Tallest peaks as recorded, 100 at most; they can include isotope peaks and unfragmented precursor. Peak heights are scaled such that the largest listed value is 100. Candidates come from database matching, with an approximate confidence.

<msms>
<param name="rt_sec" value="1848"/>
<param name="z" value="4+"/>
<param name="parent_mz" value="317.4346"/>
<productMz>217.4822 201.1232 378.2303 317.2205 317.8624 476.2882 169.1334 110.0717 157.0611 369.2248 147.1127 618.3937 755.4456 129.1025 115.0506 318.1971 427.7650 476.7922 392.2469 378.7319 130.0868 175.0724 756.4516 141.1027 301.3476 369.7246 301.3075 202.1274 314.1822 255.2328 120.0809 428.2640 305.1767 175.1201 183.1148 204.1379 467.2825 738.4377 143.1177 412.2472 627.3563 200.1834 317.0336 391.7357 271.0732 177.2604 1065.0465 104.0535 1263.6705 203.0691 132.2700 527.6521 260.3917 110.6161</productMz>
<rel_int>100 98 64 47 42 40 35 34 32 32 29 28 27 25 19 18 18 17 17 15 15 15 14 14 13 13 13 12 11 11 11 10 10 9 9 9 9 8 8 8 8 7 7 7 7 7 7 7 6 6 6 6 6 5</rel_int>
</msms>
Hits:
  SDLPVHTRTLK	99%
Mods: none | Elemental formula: C55H95N17O17 | Monoisotopic mass: 1265.7092 Da | Precursor mass error: +0.1 ppm | Intensity explained: 39% | Backbone bonds with an ion: 6 of 10 | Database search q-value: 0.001 | Protein's organism: Mus musculus | Neutral mass: 1265.709 Da
What each peak is:
  147.11 y1
  618.39 y5
  755.45 y6
  378.23 y6^2+
  427.77 y7^2+
  476.29 y8^2+
  203.07 b2
  129.10 y1-H2O
  130.09 y1-NH3
  369.22 y6-H2O^2+
  467.28 y8-H2O^2+
  175.07 a2
  110.07 immonium H
  369.72 y6-H2O^2+ 13C
  378.73 y6^2+ 13C
  428.26 y7^2+ 13C
  476.79 y8^2+ 13C
  756.45 y6 13C

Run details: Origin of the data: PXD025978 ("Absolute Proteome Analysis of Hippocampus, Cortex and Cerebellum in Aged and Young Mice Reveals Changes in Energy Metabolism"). The material is from Mus musculus. Sample details: strain: C57BL/10J; extract: SDS lysate, MED FASP LysC and trypsin digest. Cleavage enzyme: trypsin. The mass spectrometer used was Q Exactive HF, with HCD as the fragmentation method.